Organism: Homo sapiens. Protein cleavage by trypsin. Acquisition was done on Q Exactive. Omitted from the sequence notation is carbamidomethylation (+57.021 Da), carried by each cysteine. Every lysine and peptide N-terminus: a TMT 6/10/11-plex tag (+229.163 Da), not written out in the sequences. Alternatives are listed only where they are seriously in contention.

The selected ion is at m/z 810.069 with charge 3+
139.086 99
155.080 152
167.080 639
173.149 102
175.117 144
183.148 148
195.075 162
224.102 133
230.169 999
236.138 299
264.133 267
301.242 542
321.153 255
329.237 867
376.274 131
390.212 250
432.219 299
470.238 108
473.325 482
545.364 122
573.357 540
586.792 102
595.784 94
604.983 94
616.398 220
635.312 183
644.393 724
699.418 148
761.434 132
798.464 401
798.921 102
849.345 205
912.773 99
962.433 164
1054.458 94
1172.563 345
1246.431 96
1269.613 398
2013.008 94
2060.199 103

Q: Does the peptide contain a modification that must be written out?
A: Reportable modification: yes; phosphorylation on S8.

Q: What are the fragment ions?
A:
m/z 175.117: y1 +R
m/z 432.219: y3 +QE
m/z 849.345: y7
m/z 962.433: y8 +L
m/z 1172.563: y10 +PL
m/z 586.792: y10++
m/z 1269.613: y11 +P
m/z 635.312: y11++
m/z 329.237: b1 +V
m/z 573.357: b3 +PF
m/z 644.393: b4 +A
m/z 798.464: b6 +PG
m/z 301.242: a1
m/z 545.364: a3
m/z 616.398: a4
m/z 155.080: internal PG
m/z 470.238: internal PFAPG
m/z 230.169: cleaved tag

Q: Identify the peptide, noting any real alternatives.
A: VPFAPGPS[+79.9663]PPPLLGNMDQER
Conf.: almost certain, 99%

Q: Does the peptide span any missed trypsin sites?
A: No missed sites.

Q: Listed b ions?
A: b1, b3, b4 and b6.